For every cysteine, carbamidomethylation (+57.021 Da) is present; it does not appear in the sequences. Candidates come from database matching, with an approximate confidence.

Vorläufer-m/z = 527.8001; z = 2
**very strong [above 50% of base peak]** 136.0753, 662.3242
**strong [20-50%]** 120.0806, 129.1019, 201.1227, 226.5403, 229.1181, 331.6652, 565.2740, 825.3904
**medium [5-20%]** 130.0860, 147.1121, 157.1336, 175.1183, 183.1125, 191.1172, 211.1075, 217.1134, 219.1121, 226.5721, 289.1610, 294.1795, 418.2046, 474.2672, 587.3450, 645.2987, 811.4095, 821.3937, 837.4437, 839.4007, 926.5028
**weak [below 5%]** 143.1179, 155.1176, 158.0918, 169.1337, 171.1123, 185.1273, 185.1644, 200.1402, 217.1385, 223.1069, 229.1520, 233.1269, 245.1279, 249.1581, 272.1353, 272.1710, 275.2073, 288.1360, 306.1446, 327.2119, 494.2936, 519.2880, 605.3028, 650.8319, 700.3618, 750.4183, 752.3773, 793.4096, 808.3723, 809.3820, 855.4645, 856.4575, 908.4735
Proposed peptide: KAFVDTVFK (probable)
Bond coverage: 5 of 8
Measured neutral mass: 1053.586 Da
Residues the ladder does not order: F3-D5, T6-V7
Ion assignments: 120.0806 (Imm-F); 129.1019 (y1-H2O); 130.0860 (y1-NH3); 147.1121 (y1); 183.1125 (b2-NH3); 200.1402 (b2); 294.1795 (y2); 494.2936 (y4); 519.2880 (p-NH3²⁺); 837.4437 (y7-H2O); 855.4645 (y7); 908.4735 (b8); 926.5028 (y8)
Probable co-eluting peptide: EVYPFENR (2+), giving 175.1183 (y1); 229.1181 (b2); 289.1610 (y2); 418.2046 (y3); 565.2740 (y4); 662.3242 (y5); 825.3904 (y6)

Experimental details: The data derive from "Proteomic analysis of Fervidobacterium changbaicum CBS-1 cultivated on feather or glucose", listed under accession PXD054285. The material is from Fervidobacterium changbaicum. Bead-beating protein extraction, short SDS-PAGE migration, single band excision, cysteine alkylation, trypsin digestion; Exploris 480 data-dependent acquisition, label-free spectral counting. Recorded for this sample: strain: CBS-1; genome: CP026721. Proteins were subjected to digestion with trypsin. The spectra were recorded on Orbitrap Exploris 480.